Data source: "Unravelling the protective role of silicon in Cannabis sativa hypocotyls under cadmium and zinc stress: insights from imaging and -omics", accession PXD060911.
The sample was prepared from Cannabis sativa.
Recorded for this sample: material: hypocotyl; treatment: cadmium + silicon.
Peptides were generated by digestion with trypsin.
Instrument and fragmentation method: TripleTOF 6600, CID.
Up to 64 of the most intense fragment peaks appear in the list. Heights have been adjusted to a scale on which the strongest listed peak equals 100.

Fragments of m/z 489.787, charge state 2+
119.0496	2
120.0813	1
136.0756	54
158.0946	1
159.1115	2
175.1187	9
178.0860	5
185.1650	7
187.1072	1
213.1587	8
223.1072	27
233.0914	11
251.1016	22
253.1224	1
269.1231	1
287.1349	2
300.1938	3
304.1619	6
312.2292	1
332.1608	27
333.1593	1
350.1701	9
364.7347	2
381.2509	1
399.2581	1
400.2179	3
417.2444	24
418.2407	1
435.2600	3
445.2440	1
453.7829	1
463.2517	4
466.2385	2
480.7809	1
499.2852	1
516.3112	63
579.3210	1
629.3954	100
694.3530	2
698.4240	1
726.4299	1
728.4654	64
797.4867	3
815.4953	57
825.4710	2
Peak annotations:
y1 175.1187
y2 304.1619
y3 417.2444
y4 516.3112
y5 629.3954
y6 728.4654
y6++ 364.7347
y7 815.4953
b2 251.1016
b3 350.1701
b4 463.2517
y1-NH3 158.0946
y2-NH3 287.1349
y3-NH3 400.2179
y4-NH3 499.2852
y7-H2O 797.4867
b2-H2O 233.0914
b3-H2O 332.1608
b4-H2O 445.2440
a2 223.1072
a4 435.2600
parent-H2O++ 480.7809
internal SV-CO 159.1115
internal VL-CO 185.1650
internal SV 187.1072
internal VL 213.1587
internal VLV 312.2292
internal SVLV 399.2581
immonium Y 136.0756
Best hit: YSVLVLER
ID confidence: near certain
Chemical formula: C45H75N11O13 | Theoretical neutral mass: 977.5546 Da | Cleavages seen: 7 of 7 | Measured neutral mass: 977.559 Da | Residues whose order the peaks leave open: none